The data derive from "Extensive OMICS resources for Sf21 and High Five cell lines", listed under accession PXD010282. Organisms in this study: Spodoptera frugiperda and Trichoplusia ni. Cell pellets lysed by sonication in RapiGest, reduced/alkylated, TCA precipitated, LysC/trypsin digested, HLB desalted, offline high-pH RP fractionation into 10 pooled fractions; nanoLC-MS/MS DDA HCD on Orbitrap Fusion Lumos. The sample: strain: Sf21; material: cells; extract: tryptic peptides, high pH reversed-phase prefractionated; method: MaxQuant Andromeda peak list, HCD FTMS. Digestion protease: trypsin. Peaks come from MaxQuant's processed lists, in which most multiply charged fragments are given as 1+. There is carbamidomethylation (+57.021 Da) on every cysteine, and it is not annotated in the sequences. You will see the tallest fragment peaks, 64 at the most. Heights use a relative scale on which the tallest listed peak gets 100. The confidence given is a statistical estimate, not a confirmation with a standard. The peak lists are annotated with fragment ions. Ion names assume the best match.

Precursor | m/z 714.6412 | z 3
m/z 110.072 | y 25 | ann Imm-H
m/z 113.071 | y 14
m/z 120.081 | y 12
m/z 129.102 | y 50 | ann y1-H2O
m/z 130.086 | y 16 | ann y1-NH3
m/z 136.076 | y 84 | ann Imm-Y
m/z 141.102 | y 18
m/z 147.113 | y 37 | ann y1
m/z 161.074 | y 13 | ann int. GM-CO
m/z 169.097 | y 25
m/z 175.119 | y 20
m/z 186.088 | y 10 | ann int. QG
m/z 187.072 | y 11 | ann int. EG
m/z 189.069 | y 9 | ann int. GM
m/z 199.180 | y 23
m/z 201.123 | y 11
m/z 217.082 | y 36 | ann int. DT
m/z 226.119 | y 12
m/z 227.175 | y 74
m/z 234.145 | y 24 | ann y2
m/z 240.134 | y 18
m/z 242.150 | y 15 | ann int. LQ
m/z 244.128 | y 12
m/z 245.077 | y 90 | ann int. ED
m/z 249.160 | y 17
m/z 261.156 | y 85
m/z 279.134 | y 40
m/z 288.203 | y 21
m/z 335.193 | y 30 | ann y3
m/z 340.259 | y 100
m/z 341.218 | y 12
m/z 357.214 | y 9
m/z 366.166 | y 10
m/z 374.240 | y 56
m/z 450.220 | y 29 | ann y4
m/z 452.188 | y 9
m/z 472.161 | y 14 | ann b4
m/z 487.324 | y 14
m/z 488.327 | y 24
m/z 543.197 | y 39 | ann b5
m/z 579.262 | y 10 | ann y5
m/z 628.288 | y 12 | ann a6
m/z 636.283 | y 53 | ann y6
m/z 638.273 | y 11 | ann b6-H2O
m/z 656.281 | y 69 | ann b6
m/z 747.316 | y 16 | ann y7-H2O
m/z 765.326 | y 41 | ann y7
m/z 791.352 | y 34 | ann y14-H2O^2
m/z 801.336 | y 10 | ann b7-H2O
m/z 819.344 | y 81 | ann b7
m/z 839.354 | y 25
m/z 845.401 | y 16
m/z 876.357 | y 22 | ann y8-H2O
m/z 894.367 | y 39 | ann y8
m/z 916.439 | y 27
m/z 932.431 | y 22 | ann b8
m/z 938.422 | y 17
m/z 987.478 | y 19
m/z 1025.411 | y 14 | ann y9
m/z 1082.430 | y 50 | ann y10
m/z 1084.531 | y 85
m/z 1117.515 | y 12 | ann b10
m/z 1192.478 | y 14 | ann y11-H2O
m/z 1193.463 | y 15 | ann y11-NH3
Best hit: SSHCALYLQGMEEGEDTSK
Posterior probability: 99%
Other contenders: none in contention
Chemical formula: C87H136N24O35S2
Theoretical neutral mass: 2140.9041 Da
Mass error: -1.1 ppm
Share of listed intensity explained: 56%
Neutral mass: 2140.902 Da